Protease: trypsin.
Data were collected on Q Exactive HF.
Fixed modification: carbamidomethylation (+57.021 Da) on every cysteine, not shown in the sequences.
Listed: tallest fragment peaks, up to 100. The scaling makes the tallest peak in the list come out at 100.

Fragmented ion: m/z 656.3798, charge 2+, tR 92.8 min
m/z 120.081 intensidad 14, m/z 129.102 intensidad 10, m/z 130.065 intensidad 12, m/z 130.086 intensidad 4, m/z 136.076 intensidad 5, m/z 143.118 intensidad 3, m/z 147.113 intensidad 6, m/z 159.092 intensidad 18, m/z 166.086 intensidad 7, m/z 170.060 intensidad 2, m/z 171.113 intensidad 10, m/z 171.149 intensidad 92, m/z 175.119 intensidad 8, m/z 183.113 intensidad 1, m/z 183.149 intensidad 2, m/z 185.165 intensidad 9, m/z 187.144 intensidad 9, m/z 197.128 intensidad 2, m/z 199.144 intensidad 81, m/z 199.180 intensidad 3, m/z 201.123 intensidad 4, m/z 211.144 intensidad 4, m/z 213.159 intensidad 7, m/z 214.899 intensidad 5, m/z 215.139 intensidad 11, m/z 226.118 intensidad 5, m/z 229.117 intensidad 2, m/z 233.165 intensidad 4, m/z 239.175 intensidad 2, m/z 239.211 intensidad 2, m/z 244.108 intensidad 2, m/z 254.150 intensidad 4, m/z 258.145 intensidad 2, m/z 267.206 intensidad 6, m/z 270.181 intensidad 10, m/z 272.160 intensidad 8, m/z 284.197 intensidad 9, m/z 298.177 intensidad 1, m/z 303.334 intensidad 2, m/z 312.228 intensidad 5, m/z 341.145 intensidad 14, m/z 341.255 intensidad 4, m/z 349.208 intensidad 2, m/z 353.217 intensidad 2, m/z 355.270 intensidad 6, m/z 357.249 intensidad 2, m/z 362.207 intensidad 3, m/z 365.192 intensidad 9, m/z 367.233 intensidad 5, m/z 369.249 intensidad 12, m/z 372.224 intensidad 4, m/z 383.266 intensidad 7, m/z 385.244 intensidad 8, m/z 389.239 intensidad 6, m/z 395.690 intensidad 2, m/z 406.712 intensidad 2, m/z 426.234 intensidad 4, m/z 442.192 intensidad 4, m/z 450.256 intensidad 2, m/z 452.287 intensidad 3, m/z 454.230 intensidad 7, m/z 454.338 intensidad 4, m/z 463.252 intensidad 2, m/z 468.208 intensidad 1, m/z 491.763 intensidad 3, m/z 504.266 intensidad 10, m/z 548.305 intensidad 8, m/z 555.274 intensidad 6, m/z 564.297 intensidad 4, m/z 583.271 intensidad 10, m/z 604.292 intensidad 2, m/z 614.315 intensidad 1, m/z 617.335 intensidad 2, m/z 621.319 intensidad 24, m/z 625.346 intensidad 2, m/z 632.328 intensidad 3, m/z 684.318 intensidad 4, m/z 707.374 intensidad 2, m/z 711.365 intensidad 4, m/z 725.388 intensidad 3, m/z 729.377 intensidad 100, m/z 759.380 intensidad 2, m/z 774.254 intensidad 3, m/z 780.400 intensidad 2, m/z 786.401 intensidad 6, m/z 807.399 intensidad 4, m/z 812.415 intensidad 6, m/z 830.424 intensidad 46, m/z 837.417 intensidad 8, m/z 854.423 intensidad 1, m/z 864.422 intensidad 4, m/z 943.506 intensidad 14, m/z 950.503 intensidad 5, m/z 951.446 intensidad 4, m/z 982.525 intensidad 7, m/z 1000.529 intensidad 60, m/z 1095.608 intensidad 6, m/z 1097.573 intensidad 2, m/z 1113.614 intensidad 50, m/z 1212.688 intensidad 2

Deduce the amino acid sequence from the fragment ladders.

Precursor m/z = 656.3798, charge = 2+, neutral mass = 1310.745 Da.

Reading from the C-terminal end, the y series starts at water plus a proton (19.018):
y1 147.113: +128.095 = K
y3 389.239: +242.126 = a gap consistent with E + L/I, or K + N
y4 504.266: +115.027 = D
y5 632.328: +128.062 = Q
y6 729.377: +97.049 = P
y7 830.424: +101.047 = T
y8 943.506: +113.082 = L/I
y9 1000.529: +57.023 = G
y10 1113.614: +113.085 = L/I
y11 1212.688: +99.074 = V
Intact peptide (MH+) less the final y ion: 99.06 = V

b series (read from the N-terminus; start 1.007, a proton):
b2 199.144: +198.137 = a gap consistent with V + V
b3 312.228: +113.084 = L/I
b4 369.249: +57.021 = G

Partial sequence: VVLGLTPQD<gap 242.126>K. L stands for leucine or isoleucine, which have the same mass.

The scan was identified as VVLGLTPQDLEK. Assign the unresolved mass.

The gap of 242.126 is LE, calculated 242.127.
Total: 1310.745 Da calculated, 1310.745 Da from the precursor.

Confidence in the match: 0.99
Peaks accounted for: y1-H2O 129.102 | y1-NH3 130.086 | internal LG-CO 143.118 | y1 147.113 | internal LG 171.113 | a2 171.149 | internal VL-CO 185.165 | internal LT-CO 187.144 | internal LT-H2O 197.128 | b2 199.144 | internal DL-CO 201.123 | internal VL 213.159 | internal LT 215.139 | internal PQ 226.118 | internal DL 229.117 | internal GLT-H2O 254.150 | y2-H2O 258.145 | internal VLG 270.181 | internal GLT 272.160 | internal LGL 284.197 | b3 312.228 | internal PQD 341.145 | a4 341.255 | y6^2+ 365.192 | b4 369.249 | internal VLGL 383.266 | internal LGLT 385.244 | y3 389.239 | y7-H2O^2+ 406.712 | internal TPQD 442.192 | internal PQDL 454.230 | y8-H2O^2+ 463.252 | y9-H2O^2+ 491.763 | y4 504.266 | y10-H2O^2+ 548.305 | internal PQDLE 583.271 | y5-H2O 614.315 | y5 632.328 | y6-H2O 711.365 | y6 729.377 | y7-H2O 812.415 | y7 830.424 | y8 943.506 | y9-H2O 982.525 | y9 1000.529 | y10-H2O 1095.608 | y10 1113.614 | y11 1212.688